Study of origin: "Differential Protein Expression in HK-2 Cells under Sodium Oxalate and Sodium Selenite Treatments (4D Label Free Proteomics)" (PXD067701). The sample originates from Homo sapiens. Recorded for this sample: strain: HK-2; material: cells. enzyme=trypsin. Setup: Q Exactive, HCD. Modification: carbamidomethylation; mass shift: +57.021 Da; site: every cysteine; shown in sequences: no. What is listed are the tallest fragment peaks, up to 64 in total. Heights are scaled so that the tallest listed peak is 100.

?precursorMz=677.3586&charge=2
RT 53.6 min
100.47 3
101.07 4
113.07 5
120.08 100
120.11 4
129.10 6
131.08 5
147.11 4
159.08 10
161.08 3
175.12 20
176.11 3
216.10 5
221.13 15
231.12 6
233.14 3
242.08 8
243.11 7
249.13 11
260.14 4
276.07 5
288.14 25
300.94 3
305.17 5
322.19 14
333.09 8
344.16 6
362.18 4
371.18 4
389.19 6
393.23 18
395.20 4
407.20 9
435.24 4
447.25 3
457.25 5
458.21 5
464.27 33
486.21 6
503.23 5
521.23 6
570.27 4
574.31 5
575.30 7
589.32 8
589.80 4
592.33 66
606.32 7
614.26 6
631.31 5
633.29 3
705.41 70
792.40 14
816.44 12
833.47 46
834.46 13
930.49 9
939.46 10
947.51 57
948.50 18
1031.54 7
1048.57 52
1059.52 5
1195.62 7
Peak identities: 175.12 y1 +R, 322.19 y2 +F, 393.23 y3 +A, 464.27 y4 +A, 592.33 y5 +Q, 705.41 y6 +I, 833.47 y7 +Q, 947.51 y8 +N, 1048.57 y9 +T, 1195.62 y10 +F, 159.08 b2 +GT, 407.20 b4 +FT, 521.23 b5 +N, 447.25 y4-NH3, 575.30 y5-NH3, 816.44 y7-NH3, 930.49 y8-NH3, 1031.54 y9-NH3, 589.32 y10-H2O++, 589.80 y10-NH3++, 288.14 b3-H2O, 389.19 b4-H2O, 503.23 b5-H2O, 131.08 a2, 216.10 internal TN, 221.13 internal TF-CO, 231.12 internal TF-H2O, 249.13 internal TF, 344.16 internal TNQ, 101.07 imm(Q), 120.08 imm(F)
Best hit: GTFTNQIQAAFR
How sure: 99%
Not ruled out: none
Formula: C60H92N18O18
Calculated mass: 1352.6837 Da
Precursor mass error: +14.0 ppm
Intensity explained: 77%
Bond coverage: 10 of 11
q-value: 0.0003
Peptide ends: one end was not made by the enzyme